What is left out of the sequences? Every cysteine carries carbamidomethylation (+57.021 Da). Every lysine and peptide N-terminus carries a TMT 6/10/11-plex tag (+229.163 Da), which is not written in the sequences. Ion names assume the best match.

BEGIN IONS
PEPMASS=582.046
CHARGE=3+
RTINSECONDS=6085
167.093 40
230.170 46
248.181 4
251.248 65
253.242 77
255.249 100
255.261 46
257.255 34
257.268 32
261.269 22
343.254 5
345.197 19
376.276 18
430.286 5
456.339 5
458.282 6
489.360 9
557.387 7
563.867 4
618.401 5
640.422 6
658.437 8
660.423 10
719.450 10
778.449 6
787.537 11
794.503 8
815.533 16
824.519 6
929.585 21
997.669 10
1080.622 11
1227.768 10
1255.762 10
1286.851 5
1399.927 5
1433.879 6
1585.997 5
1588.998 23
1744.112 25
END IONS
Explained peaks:
ion	m/z
tag ion	230.170
b1	345.197
y1	376.276
a2	430.286
b2	458.282
y2	489.360
b6^2+	563.867
y3	618.401
y4	719.450
a3	787.537
b3	815.533
y6	929.585
a7	1227.768
b7	1255.762
y7	1286.851
y8	1399.927
prec	1744.112
Possible sequences:
1) DIKPITEIK: 99%
Modified residues: only the fixed ones
Share of listed intensity explained: 30%
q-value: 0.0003
Neutral mass: 1743.116 Da

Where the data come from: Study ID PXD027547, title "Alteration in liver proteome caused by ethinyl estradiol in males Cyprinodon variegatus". Taxon: Cyprinodon variegatus. Sample details: run type: fraction series; material: liver; sex: male; TMT mix: 5 ethinyl estradiol 100 ng/L pools and 5 solvent control (DMSO) pools; time: 7 days exposure. Digestion enzyme: trypsin. The measurements were made on LTQ Orbitrap Elite.